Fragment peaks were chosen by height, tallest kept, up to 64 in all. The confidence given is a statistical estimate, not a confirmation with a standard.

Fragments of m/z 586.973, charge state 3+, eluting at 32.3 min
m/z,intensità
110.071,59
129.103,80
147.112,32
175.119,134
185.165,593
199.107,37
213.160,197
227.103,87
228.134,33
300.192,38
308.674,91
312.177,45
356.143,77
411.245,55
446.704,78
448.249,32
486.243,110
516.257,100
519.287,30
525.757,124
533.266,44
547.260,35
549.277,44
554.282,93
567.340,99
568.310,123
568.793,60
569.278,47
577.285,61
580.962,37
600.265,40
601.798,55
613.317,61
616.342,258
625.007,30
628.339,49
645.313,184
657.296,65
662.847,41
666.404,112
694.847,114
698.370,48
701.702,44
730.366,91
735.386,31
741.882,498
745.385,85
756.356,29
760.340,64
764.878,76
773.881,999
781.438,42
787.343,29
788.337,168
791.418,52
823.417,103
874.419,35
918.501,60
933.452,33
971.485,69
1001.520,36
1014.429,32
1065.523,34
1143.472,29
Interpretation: LVSAVSHM[+15.9949]HDVGVVHR (0.99)
Mods: oxidation on M8
Chemical formula: C75H123N25O22S
Intensity explained: 63%
Bond coverage: 14 of 15
Source protein: Ribosomal protein S6 kinase alpha-5 (RPS6KA5, O75582)
Position in protein: 528-543
Organism: Homo sapiens
Labelled peaks: 175.119 y1 | 312.177 y2 | 411.245 y3 | 567.340 y5 | 666.404 y6 | 781.438 y7 | 918.501 y8 | 1065.523 y9 | 533.266 y9^2 | 601.798 y10^2 | 645.313 y11^2 | 694.847 y12^2 | 730.366 y13^2 | 773.881 y14^2 | 516.257 y14^3 | 823.417 y15^2 | 549.277 y15^3 | 213.160 b2 | 300.192 b3 | 547.260 b10^2 | 613.317 y11-CH4SO^2 | 662.847 y12-CH4SO^2 | 698.370 y13-CH4SO^2 | 741.882 y14-CH4SO^2 | 764.878 y14-H2O^2 | 791.418 y15-CH4SO^2 | 185.165 a2 | 110.071 H immonium

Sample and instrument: Sample species: Homo sapiens. Sample conditions: material: cultured breast cancer cells. The protease here was trypsin. Fragmentation mode: HCD.